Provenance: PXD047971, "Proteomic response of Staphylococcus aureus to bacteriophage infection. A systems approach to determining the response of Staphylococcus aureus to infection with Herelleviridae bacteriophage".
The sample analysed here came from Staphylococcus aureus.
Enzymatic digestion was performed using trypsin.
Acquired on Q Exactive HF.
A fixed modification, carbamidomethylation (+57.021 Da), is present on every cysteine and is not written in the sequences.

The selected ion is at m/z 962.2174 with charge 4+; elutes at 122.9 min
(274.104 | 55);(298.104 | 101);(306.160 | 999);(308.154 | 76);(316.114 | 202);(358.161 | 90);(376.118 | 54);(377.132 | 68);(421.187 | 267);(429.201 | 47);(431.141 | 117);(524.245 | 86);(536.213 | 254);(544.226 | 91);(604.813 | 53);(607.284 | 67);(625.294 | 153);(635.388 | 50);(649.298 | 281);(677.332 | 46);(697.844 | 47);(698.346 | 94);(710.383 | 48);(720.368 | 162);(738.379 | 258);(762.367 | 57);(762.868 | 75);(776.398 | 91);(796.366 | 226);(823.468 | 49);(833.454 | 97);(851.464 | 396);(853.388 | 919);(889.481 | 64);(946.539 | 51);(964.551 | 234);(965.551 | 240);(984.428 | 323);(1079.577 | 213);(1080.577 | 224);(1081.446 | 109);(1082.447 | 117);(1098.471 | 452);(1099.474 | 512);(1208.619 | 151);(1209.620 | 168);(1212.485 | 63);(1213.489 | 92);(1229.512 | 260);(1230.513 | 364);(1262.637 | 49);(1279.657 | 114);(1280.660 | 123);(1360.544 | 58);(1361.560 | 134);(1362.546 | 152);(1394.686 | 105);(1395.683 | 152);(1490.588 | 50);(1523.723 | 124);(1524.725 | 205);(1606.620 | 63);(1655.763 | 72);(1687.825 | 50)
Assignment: FEMVQILDENGNVVNEDLVPDLTDEQLVELMER
Chance of being right: 0.60
Runners-up: n/a
Observed mass: 3844.840 Da
Assignments:
(274.104 | 55) unknown;(298.104 | 101) unknown;(306.160 | 999) unknown;(308.154 | 76) unknown;(316.114 | 202) unknown;(358.161 | 90) unknown;(376.118 | 54) unknown;(377.132 | 68) unknown;(421.187 | 267) unknown;(429.201 | 47) unknown;(431.141 | 117) unknown;(524.245 | 86) unknown;(536.213 | 254) unknown;(544.226 | 91) unknown;(604.813 | 53) unknown;(607.284 | 67) unknown;(625.294 | 153) unknown;(635.388 | 50) unknown;(649.298 | 281) unknown;(677.332 | 46) y5;(697.844 | 47) unknown;(698.346 | 94) unknown;(710.383 | 48) unknown;(720.368 | 162) unknown;(738.379 | 258) y12^2;(762.367 | 57) unknown;(762.868 | 75) unknown;(776.398 | 91) y6;(796.366 | 226) unknown;(823.468 | 49) unknown;(833.454 | 97) unknown;(851.464 | 396) unknown;(853.388 | 919) unknown;(889.481 | 64) y7;(946.539 | 51) unknown;(964.551 | 234) unknown;(965.551 | 240) unknown;(984.428 | 323) unknown;(1079.577 | 213) unknown;(1080.577 | 224) unknown;(1081.446 | 109) unknown;(1082.447 | 117) unknown;(1098.471 | 452) unknown;(1099.474 | 512) unknown;(1208.619 | 151) unknown;(1209.620 | 168) unknown;(1212.485 | 63) unknown;(1213.489 | 92) unknown;(1229.512 | 260) unknown;(1230.513 | 364) unknown;(1262.637 | 49) unknown;(1279.657 | 114) unknown;(1280.660 | 123) unknown;(1360.544 | 58) unknown;(1361.560 | 134) unknown;(1362.546 | 152) unknown;(1394.686 | 105) unknown;(1395.683 | 152) unknown;(1490.588 | 50) unknown;(1523.723 | 124) unknown;(1524.725 | 205) unknown;(1606.620 | 63) unknown;(1655.763 | 72) unknown;(1687.825 | 50) y14